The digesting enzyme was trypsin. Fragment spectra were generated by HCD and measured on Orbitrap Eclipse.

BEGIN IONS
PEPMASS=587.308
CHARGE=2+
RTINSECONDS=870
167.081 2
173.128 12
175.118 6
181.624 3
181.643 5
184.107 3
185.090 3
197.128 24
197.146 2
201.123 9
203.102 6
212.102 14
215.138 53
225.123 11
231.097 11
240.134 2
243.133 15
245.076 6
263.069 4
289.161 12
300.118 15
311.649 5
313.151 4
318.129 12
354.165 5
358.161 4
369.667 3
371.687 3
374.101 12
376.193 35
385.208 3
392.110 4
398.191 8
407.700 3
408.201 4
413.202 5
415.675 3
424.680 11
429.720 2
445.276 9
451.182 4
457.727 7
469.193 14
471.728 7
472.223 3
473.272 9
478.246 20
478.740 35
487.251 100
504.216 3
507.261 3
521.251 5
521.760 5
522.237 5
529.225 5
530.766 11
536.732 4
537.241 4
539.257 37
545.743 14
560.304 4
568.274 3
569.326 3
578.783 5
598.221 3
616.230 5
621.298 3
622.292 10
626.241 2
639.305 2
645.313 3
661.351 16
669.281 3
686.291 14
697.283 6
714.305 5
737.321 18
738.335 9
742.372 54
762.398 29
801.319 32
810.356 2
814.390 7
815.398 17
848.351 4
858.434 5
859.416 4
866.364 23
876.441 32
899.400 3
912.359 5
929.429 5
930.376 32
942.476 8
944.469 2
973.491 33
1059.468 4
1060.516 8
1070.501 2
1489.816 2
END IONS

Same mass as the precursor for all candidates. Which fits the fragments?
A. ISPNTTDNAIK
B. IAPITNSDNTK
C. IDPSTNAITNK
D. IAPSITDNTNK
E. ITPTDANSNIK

Result: A, ISPNTTDNAIK. In terms of matched b and y ions, the counts are 10 for A, 2 for B, 3 for C, 2 for D and 3 for E.

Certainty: high, 99%
Matched peaks: 445.276 is y4 | 560.304 is y5 | 661.351 is y6 | 762.398 is y7 | 876.441 is y8 | 973.491 is y9 | 487.251 is y9^2 | 1060.516 is y10 | 530.766 is y10^2 | 201.123 is b2 | 858.434 is y8-H2O | 859.416 is y8-NH3 | 429.720 is y8-H2O^2 | 478.246 is y9-H2O^2 | 478.740 is y9-NH3^2 | 521.760 is y10-H2O^2 | 173.128 is a2 | 300.118 is internal TTD-H2O | 313.151 is internal PNT | 318.129 is internal TTD | 529.225 is internal PNTTD
Likely co-fragmented peptide: ELEDM(+15.99)YSNR [z=2] - 175.118 is y1 | 243.133 is b2 | 289.161 is y2 | 376.193 is y3 | 539.257 is y4 | 686.291 is y5 | 801.319 is y6